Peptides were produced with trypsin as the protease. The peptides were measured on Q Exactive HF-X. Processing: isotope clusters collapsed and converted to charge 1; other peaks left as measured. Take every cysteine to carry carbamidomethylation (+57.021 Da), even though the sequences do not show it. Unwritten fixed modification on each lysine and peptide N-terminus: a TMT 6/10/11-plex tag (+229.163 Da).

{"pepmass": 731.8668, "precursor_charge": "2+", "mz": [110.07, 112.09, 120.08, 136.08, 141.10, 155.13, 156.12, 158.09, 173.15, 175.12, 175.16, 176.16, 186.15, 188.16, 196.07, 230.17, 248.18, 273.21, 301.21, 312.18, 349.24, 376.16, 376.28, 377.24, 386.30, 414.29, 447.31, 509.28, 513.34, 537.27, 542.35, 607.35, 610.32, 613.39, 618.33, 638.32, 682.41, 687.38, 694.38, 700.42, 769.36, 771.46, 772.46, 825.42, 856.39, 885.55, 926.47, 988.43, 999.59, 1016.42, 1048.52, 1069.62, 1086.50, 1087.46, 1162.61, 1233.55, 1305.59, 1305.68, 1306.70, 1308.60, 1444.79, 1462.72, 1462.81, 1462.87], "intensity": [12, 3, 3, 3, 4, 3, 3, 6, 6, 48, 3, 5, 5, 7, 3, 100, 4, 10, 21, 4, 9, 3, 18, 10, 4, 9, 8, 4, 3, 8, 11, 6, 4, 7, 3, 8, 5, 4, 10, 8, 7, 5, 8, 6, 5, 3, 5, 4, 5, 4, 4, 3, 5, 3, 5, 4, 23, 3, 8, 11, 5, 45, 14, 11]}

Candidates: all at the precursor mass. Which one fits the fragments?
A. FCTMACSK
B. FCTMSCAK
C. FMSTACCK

The answer is B. b and y ions matched in the spectrum: 10 for A, 14 for B and 4 for C.

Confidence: 99%
Matched peaks: 376.28 = y1 | 447.31 = y2 | 607.35 = y3 | 694.38 = y4 | 825.42 = y5 | 926.47 = y6 | 1086.50 = y7 | 377.24 = b1 | 537.27 = b2 | 638.32 = b3 | 769.36 = b4 | 856.39 = b5 | 1016.42 = b6 | 1087.46 = b7 | 349.24 = a1 | 509.28 = a2 | 610.32 = a3 | 988.43 = a6 | 1462.72 = precursor | 120.08 = imm(F) | 230.17 = whole tag